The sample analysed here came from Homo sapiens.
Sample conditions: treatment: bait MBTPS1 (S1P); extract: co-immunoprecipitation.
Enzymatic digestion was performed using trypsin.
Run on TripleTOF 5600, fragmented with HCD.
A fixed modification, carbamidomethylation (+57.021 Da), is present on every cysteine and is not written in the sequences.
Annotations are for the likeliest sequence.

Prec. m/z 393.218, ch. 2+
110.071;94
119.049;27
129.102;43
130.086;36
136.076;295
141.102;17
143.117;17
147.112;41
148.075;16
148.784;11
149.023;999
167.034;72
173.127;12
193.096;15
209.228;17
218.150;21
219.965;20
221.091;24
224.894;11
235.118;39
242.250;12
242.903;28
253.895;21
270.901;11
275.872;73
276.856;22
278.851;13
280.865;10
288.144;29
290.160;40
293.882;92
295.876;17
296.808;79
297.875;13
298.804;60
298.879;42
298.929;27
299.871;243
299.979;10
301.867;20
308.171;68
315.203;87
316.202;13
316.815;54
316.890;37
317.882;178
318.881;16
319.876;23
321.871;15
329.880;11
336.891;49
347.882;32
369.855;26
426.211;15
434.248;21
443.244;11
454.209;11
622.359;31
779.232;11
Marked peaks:
147.11	y1
218.15	y2
315.20	y3
622.36	y6
221.09	b2
129.10	y1-H2O
130.09	y1-NH3
434.25	y4-H2O
193.10	a2
110.07	Imm-H
136.08	Imm-Y
First choice: YGIHPAK, probability 98%
Elemental formula: C37H56N10O9
Monoisotopic mass: 784.4232 Da
Protein match: von Willebrand factor A domain-containing protein 8 (VWA8, A3KMH1)
Residues: 1837-1843
Observed mass: 784.421 Da
Stretches of unproven order: I3-H4